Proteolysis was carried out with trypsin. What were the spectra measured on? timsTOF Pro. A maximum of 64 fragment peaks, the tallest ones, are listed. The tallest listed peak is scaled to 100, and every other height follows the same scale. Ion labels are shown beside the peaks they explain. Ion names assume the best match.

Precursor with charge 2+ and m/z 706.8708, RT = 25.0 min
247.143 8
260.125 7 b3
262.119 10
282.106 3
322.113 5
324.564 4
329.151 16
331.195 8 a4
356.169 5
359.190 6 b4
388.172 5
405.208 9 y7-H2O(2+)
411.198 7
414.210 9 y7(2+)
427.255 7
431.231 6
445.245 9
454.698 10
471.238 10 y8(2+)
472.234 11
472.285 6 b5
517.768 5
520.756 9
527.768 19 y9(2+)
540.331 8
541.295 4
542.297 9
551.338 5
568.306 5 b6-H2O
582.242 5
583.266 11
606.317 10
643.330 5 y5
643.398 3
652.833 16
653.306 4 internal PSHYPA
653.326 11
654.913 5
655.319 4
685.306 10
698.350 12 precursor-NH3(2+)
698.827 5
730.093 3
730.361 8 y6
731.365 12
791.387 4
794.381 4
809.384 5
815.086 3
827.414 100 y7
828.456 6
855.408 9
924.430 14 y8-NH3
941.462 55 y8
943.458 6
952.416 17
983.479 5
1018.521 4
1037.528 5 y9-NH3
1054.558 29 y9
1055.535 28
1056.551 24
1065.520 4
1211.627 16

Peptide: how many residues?
13 residues.

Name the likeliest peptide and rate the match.
TTGVLNPSHYPAR (confidence 0.99)

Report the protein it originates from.
Cystatin LXN-type domain-containing protein (LOC110507055, A0A8K9XJB6, Oncorhynchus mykiss), residues 91 to 103; number of other genes with the same peptide: 3.

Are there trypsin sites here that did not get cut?
None present.

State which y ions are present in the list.
y5, y6, y7, y8 and y9.

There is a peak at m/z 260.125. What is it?
m/z 260.125 corresponds to b3, i.e. the first 3 residues (TTG), charge 1+.